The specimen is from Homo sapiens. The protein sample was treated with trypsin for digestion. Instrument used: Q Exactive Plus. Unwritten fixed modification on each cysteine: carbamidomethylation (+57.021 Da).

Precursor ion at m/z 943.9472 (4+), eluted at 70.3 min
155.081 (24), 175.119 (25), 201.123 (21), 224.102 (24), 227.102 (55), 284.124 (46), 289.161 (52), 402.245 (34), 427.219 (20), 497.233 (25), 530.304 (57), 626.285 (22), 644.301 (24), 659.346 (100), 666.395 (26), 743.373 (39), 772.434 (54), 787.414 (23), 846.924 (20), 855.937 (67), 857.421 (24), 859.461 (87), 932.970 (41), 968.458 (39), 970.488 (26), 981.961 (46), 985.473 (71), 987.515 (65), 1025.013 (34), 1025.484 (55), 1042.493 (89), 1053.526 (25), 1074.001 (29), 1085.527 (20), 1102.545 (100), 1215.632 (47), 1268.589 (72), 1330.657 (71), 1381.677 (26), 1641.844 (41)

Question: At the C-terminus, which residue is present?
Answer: The residue is arginine (R).

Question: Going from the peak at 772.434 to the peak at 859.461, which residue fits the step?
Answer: Gap: 87.027 | Match: serine (S) | Residue mass: 87.032

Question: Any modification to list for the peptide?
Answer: Affirmative: phosphorylation on S22.

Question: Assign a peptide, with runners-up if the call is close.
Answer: FPGDQVVNGAGPELSTGPSPGS(+79.97)PTLDIDQSIEQLNR, probability 0.98

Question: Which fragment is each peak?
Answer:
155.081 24 internal-PG
175.119 25 y1
201.123 21 internal-LS
224.102 24 none
227.102 55 internal-PE
284.124 46 internal-GPE
289.161 52 y2
402.245 34 y3
427.219 20 internal-PELS
497.233 25 internal-PGDQV
530.304 57 y4
626.285 22 none
644.301 24 b6
659.346 100 y5
666.395 26 none
743.373 39 b7
772.434 54 y6
787.414 23 none
846.924 20 none
855.937 67 y15-98^2
857.421 24 b8
859.461 87 y7
932.970 41 y17-98^2
968.458 39 none
970.488 26 y8-17
981.961 46 y17^2
985.473 71 b10
987.515 65 y8
1025.013 34 y19-98^2
1025.484 55 y18^2
1042.493 89 b11
1053.526 25 y20-98^2
1074.001 29 y19^2
1085.527 20 y9-17
1102.545 100 y9
1215.632 47 y10
1268.589 72 b13
1330.657 71 y11
1381.677 26 b14
1641.844 41 y14

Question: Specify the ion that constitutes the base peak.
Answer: That peak, m/z 659.346, is y5: the last 5 residues (EQLNR), charge 1+.

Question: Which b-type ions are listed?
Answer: b6, b7, b8, b10, b11, b13 and b14.